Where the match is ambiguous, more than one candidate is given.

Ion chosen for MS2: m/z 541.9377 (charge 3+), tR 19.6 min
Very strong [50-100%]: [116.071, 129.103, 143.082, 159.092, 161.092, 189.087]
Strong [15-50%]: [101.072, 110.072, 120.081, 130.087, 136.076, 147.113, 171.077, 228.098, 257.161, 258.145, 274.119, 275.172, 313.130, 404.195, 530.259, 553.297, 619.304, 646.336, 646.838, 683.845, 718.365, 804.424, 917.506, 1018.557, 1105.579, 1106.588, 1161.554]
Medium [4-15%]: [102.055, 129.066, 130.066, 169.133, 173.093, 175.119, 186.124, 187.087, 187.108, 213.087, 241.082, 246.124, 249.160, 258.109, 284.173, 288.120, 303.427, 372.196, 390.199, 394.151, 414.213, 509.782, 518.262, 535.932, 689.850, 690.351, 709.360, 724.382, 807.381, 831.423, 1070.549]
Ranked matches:
1) STGSWSTLK[+57.0215]TQDQK (very likely)
PTMs: carbamidomethylation on K9
Elemental formula: C68H110N20O26
Theoretical neutral mass: 1622.7900 Da
Mass error: +0.8 ppm
Intensity explained: 64%
Cleavages seen: 12 of 13
Neutral mass: 1622.791 Da
What each peak is:
101.072 → Q immonium
129.103 → y1-18
130.087 → y1-17
147.113 → y1
159.092 → W immonium
161.092 → a2
171.077 → b2-18
187.087 → y3-17^2+
189.087 → b2
228.098 → b3-18
246.124 → int. SW-28
257.161 → y2-18
258.145 → y2-17
274.119 → int. SW
275.172 → y2
390.199 → y3
509.782 → y8^2+
518.262 → y4
530.259 → int. K[+57.0215]TQD
535.932 → prec-18^3+
553.297 → y9^2+
619.304 → y5
646.336 → y10^2+
646.838 → y10^2+ M+1
689.850 → y11^2+
690.351 → y11^2+ M+1
709.360 → y12-18^2+
718.365 → y12^2+
804.424 → y6
917.506 → y7
1018.557 → y8
1105.579 → y9
1106.588 → y9 M+1

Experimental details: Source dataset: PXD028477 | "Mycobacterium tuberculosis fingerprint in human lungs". The study's record names Homo sapiens and Mycobacterium tuberculosis H37Rv. Recorded for this sample: material: exhaled breath condensate; extract: total protein, trypsin digest. Peptides were produced with trypsin as the protease. Acquisition was done on Q Exactive HF-X.